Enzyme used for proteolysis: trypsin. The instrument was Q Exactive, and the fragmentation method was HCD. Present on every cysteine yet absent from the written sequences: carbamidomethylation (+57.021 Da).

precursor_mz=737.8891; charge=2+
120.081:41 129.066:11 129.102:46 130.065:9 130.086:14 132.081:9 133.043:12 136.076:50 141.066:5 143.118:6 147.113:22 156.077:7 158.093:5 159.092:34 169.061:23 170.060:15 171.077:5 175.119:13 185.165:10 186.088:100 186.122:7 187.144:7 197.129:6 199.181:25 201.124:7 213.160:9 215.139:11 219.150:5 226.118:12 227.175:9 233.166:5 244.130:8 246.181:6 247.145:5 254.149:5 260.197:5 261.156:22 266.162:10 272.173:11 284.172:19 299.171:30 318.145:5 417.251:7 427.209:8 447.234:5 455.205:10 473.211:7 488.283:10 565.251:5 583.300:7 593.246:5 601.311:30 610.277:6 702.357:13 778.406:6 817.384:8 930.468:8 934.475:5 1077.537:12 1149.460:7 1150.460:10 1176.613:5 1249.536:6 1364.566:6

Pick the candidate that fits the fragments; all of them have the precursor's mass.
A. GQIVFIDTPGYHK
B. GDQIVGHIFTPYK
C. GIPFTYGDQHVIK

Answer A: GQIVFIDTPGYHK.

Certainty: confident, 99%
Explained peaks: y1 +K (147.113) | y2 +H (284.172) | y3 +Y (447.234) | y5 +PG (601.311) | y6 +T (702.357) | y7 +D (817.384) | y8 +I (930.468) | y9 +F (1077.537) | y10 +V (1176.613) | b2 +GQ (186.088) | b3 +I (299.171) | y1-H2O (129.102) | y1-NH3 (130.086) | y2-H2O (266.162) | b2-NH3 (169.061) | a2 (158.093) | IV-CO internal (185.165) | IV internal (213.160) | VF-CO internal (219.150) | VF internal (247.145) | PGY internal (318.145) | PGYH internal (455.205) | immonium F (120.081) | immonium Y (136.076)